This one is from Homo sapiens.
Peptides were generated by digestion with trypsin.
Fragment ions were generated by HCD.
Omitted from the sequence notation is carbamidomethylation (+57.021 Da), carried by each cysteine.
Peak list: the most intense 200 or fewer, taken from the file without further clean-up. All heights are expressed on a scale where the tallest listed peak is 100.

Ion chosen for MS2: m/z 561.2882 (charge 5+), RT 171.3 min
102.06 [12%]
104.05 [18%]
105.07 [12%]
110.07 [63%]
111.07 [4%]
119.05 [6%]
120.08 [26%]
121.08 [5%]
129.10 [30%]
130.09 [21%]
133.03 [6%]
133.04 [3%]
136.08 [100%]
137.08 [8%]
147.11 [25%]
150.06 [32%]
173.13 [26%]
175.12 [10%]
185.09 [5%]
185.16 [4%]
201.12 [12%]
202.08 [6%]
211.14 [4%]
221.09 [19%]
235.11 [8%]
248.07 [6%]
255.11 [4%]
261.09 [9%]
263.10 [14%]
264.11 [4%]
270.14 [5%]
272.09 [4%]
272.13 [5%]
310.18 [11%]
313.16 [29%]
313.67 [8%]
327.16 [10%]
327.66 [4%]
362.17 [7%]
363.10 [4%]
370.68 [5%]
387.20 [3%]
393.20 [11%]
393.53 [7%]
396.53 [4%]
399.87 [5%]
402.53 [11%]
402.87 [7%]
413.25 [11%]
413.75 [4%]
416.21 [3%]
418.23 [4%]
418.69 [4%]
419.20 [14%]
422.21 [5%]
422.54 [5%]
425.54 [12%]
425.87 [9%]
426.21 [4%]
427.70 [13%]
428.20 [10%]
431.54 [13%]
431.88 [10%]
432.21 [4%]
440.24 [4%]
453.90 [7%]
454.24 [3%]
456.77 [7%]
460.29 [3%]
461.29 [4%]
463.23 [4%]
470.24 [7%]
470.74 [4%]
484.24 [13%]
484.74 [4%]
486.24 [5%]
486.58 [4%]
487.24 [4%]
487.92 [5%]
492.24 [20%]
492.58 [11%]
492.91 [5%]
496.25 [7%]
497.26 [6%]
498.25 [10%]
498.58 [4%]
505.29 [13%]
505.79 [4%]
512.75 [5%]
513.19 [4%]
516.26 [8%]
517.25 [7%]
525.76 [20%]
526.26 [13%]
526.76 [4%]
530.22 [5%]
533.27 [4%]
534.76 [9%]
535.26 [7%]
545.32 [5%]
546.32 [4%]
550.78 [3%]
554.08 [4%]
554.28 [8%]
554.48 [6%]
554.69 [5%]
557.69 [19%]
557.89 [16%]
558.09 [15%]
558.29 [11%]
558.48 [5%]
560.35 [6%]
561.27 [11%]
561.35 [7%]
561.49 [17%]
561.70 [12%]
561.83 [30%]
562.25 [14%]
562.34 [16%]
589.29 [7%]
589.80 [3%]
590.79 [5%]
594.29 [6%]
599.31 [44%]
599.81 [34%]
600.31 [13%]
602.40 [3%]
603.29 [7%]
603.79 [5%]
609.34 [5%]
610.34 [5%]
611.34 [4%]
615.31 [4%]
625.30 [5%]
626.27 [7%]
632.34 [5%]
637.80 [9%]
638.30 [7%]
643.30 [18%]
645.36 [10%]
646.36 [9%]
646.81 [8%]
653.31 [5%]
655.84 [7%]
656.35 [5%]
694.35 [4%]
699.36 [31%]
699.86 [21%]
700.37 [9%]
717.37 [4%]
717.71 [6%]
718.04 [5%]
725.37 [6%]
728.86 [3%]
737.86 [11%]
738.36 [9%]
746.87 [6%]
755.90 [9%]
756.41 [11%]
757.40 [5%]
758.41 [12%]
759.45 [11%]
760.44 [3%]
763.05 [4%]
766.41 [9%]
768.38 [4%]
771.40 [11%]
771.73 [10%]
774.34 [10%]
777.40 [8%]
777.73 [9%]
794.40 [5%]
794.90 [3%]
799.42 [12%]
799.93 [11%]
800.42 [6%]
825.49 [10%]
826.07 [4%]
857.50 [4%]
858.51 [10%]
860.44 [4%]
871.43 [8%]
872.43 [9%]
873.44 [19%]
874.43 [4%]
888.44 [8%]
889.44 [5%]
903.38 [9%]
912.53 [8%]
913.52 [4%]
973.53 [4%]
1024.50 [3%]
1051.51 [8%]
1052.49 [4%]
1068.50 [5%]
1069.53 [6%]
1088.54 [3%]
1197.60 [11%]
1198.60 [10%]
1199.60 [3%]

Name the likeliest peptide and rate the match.
DRFPHSNLTHSLSLPWRPSTYYK (confident)

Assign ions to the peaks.
147.11: y(1)
310.18: y(2)
550.78: y(8)++
1197.60: y(9)
599.31: y(9)++
399.87: y(9)+++
655.84: y(10)++
699.36: y(11)++
755.90: y(12)++
799.42: y(13)++
717.37: y(18)+++
763.05: y(19)+++
272.13: b(2)
419.20: b(3)
516.26: b(4)
653.31: b(5)
327.16: b(5)++
370.68: b(6)++
427.70: b(7)++
484.24: b(8)++
534.76: b(9)++
603.29: b(10)++
402.53: b(10)+++
646.81: b(11)++
431.54: b(11)+++
746.87: b(13)++
777.40: b(20)+++
129.10: y(1)-H2O
130.09: y(1)-NH3
643.30: y(5)-H2O
590.79: y(9)-NH3++
255.11: b(2)-NH3
418.69: b(7)-H2O++
525.76: b(9)-H2O++
594.29: b(10)-H2O++
637.80: b(11)-H2O++
694.35: b(12)-H2O++
737.86: b(13)-H2O++
794.40: b(14)-H2O++
557.69: precursor-H2O^5
557.89: precursor-NH3^5
173.13: int SL-CO
185.09: int PS
201.12: int SL
202.08: int SN
211.14: int LP
725.37: int PWRPST
110.07: immonium H
120.08: immonium F
136.08: immonium Y
111.07: immonium H M+1
121.08: immonium F M+1
137.08: immonium Y M+1
327.66: b(5)++ M+1
402.87: b(10)+++ M+1
428.20: b(7)++ M+1
431.88: b(11)+++ M+1
432.21: b(11)+++ M+2
484.74: b(8)++ M+1
526.26: b(9)-H2O++ M+1
526.76: b(9)-H2O++ M+2
535.26: b(9)++ M+1
558.09: precursor-NH3^5 M+1
558.29: precursor-NH3^5 M+2
558.48: precursor-NH3^5 M+3
599.81: y(9)++ M+1
600.31: y(9)++ M+2
603.79: b(10)++ M+1
638.30: b(11)-H2O++ M+1
656.35: y(10)++ M+1
699.86: y(11)++ M+1
700.37: y(11)++ M+2
717.71: y(18)+++ M+1
718.04: y(18)+++ M+2
738.36: b(13)-H2O++ M+1
777.73: b(20)+++ M+1
799.93: y(13)++ M+1
800.42: y(13)++ M+2
1198.60: y(9) M+1
1199.60: y(9) M+2

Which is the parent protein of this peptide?
Tektin-3 (TEKT3, Q9BXF9), residues 35 to 57.